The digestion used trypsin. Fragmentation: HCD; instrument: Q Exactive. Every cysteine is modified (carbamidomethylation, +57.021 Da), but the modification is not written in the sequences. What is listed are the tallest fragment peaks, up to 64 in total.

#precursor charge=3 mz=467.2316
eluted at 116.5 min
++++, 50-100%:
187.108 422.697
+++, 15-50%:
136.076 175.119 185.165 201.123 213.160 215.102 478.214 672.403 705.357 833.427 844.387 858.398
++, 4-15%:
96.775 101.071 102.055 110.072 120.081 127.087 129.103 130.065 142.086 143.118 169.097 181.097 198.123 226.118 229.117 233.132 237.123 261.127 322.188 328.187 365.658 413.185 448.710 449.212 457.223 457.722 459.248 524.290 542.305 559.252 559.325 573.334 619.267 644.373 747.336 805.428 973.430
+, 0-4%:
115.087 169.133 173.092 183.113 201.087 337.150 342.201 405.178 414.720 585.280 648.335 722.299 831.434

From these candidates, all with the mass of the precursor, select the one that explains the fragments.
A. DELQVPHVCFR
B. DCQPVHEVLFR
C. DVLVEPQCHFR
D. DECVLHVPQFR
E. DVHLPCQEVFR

Answer: C
Match counts for b and y ions: 3 for A, 2 for B, 9 for C, 2 for D and 3 for E.

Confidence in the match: 99%
Interpreted peaks:
Imm-Q 101.071
Imm-E 102.055
Imm-H 110.072
Imm-F 120.081
y1 175.119
internal VL-CO 185.165
a2 187.108
internal PQ-CO 198.123
internal VE-CO 201.123
internal VL 213.160
b2 215.102
internal PQ 226.118
internal VE 229.117
y2 322.188
b3 328.187
internal LVE 342.201
y5-NH3^2+ 365.658
y6^2+ 422.697
y3 459.248
y7-H2O^2+ 478.214
y5 747.336
y6 844.387
y7 973.430